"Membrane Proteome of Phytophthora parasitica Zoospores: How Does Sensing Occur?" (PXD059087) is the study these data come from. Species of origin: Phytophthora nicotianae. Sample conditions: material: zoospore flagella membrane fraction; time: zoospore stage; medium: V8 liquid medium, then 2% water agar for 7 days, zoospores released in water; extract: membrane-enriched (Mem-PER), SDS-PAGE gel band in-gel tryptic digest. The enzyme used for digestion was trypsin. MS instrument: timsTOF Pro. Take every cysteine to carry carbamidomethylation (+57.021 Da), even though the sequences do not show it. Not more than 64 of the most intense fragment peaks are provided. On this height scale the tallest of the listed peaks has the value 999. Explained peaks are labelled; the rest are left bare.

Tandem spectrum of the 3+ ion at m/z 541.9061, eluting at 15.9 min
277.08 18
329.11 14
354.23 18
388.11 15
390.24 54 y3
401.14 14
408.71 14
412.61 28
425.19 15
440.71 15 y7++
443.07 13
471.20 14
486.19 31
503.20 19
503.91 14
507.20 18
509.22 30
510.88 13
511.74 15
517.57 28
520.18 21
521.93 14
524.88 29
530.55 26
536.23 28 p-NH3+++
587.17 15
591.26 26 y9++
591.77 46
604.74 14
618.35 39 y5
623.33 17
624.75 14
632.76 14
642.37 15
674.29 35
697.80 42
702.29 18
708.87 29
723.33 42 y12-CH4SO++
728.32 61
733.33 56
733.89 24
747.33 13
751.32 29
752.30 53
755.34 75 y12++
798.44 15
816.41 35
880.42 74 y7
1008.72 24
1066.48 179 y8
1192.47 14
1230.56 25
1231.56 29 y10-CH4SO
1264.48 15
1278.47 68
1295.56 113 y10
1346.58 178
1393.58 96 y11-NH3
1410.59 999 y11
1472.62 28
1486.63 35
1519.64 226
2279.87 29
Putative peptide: NVDNDWM(+15.99)DEVKDK, 99%
Chemical formula: C67H102N18O27S | Calculated mass: 1622.6883 Da | Bond coverage: 8 of 12 | Protein's organism: Phytophthora nicotianae